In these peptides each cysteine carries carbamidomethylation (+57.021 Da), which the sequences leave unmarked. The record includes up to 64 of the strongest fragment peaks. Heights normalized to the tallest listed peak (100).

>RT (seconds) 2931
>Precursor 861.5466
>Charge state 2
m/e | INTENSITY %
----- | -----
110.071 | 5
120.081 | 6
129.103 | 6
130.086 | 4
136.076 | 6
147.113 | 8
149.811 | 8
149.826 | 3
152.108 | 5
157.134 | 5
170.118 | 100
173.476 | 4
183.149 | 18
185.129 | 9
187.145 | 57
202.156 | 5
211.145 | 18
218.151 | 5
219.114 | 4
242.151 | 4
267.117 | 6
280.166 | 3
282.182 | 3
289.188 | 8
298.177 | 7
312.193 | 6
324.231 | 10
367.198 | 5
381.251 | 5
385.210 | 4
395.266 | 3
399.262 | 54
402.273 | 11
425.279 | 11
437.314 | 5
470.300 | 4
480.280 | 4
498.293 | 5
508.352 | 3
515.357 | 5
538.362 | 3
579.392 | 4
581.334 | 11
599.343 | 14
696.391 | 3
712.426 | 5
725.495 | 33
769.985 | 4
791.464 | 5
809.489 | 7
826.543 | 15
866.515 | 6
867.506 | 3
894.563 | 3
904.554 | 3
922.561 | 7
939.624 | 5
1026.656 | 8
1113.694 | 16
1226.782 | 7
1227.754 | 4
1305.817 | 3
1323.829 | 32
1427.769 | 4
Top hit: LAK[+86.0368]PLSSLTPLILAAK (toss-up) or LAK[+86.0368]PLSSLTPLIIAAK (toss-up)
The sequence fits with Ile and with Leu.
Neutral mass: 1721.079 Da
Labelled peaks for the leading candidate: 129.103 (y1-H2O), 130.086 (y1-NH3), 147.113 (y1), 157.134 (a2), 185.129 (b2), 218.151 (y2), 280.166 (int. PLS-H2O), 289.188 (y3), 298.177 (int. PLS), 312.193 (int. LTP), 324.231 (int. PLI), 381.251 (b3-H2O), 385.210 (int. PLSS), 399.262 (b3), 402.273 (y4), 425.279 (int. K[+86.0368]PL), 437.314 (int. PLIL), 498.293 (int. PLSSL), 508.352 (int. PLILA), 515.357 (y5), 579.392 (int. PLILAA), 599.343 (int. PLSSLT), 725.495 (y7), 826.543 (y8), 939.624 (y9), 1026.656 (y10), 1113.694 (y11), 1226.782 (y12), 1305.817 (y13-H2O), 1323.829 (y13)

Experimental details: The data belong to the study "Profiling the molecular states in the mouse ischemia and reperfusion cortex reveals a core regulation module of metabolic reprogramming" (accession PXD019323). The sample was sourced from Mus musculus. Proteolysis was carried out with trypsin. Data were collected with HCD fragmentation on Q Exactive Plus.